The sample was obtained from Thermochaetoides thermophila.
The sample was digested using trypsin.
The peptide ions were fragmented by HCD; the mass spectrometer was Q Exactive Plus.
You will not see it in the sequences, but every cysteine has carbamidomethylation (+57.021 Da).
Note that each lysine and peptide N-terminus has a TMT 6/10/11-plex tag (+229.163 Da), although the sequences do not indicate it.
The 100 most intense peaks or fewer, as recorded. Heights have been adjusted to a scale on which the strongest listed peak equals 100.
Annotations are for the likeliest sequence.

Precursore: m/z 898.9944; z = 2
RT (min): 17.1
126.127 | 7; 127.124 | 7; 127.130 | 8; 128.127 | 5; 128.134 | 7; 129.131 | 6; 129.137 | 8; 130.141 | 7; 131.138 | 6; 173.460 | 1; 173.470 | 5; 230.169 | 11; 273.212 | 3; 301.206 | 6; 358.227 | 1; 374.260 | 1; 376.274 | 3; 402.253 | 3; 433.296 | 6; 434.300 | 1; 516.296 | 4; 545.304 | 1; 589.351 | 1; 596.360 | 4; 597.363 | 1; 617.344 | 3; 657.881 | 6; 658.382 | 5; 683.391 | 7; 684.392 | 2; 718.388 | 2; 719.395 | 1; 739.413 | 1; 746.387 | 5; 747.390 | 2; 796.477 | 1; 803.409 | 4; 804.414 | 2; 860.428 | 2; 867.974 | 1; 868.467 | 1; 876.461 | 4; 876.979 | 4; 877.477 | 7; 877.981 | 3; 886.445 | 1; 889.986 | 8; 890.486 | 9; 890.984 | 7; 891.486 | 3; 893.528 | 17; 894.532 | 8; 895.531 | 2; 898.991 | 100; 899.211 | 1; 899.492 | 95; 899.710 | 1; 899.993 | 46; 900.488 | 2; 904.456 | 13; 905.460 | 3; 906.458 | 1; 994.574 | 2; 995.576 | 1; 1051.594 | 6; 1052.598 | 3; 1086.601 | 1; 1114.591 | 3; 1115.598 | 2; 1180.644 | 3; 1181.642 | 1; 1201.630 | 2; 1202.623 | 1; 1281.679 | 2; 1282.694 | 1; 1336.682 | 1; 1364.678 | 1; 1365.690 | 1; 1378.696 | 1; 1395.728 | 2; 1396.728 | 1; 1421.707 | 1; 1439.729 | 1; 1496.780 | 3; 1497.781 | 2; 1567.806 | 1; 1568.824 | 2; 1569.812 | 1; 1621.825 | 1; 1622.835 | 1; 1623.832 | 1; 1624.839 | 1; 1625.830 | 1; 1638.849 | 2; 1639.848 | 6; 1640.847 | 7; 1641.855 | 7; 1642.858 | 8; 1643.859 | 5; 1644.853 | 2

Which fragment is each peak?
376.27 -> y1 +K, 433.30 -> y2 +G, 596.36 -> y3 +Y, 683.39 -> y4 +S, 796.48 -> y5 +L, 893.53 -> y6 +P, 994.57 -> y7 +T, 1051.59 -> y8 +G, 1180.64 -> y9 +E, 1281.68 -> y10 +T, 1395.73 -> y11 +N, 1496.78 -> y12 +T, 301.21 -> b1 +A, 402.25 -> b2 +T, 516.30 -> b3 +N, 617.34 -> b4 +T, 746.39 -> b5 +E, 803.41 -> b6 +G, 904.46 -> b7 +T, 1114.59 -> b9 +PL, 1201.63 -> b10 +S, 1364.68 -> b11 +Y, 1421.71 -> b12 +G, 1378.70 -> y11-NH3, 886.45 -> b7-H2O, 273.21 -> a1, 374.26 -> a2, 589.35 -> a4, 718.39 -> a5, 876.46 -> a7, 1086.60 -> a9, 1336.68 -> a11, 889.99 -> p-H2O^2+, 898.99 -> p^2+, 230.17 -> intact tag, 126.13 -> reporter ion, 127.12 -> reporter ion, 127.13 -> reporter ion, 128.13 -> reporter ion, 128.13 -> reporter ion, 129.13 -> reporter ion, 129.14 -> reporter ion, 130.14 -> reporter ion, 131.14 -> reporter ion, 434.30 -> y2 isotope, 597.36 -> y3 isotope, 684.39 -> y4 isotope, 719.40 -> a5 isotope, 747.39 -> b5 isotope, 804.41 -> b6 isotope, 890.49 -> p-H2O^2+ isotope, 890.98 -> p-H2O^2+ 2nd isotope, 891.49 -> p-H2O^2+ 3rd isotope, 894.53 -> y6 isotope, 895.53 -> y6 2nd isotope, 899.49 -> p^2+ isotope, 899.99 -> p^2+ 2nd isotope, 900.49 -> p^2+ 3rd isotope, 905.46 -> b7 isotope, 906.46 -> b7 2nd isotope, 995.58 -> y7 isotope, 1052.60 -> y8 isotope, 1115.60 -> b9 isotope, 1181.64 -> y9 isotope, 1365.69 -> b11 isotope, 1396.73 -> y11 isotope, 1497.78 -> y12 isotope

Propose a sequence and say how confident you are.
ATNTEGTPLSYGK
Match probability: 0.99

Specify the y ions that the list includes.
y1, y2, y3, y4, y5, y6, y7, y8, y9, y10, y11 and y12.

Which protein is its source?
Phosphoacetylglucosamine mutase (CTHT_0052760, G0SDR9, Chaetomium thermophilum), residues 175 to 187.

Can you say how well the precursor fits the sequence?
Calculated m/z 898.9934 implies an error of +1.2 ppm.

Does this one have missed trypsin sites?
Missed cleavages: none.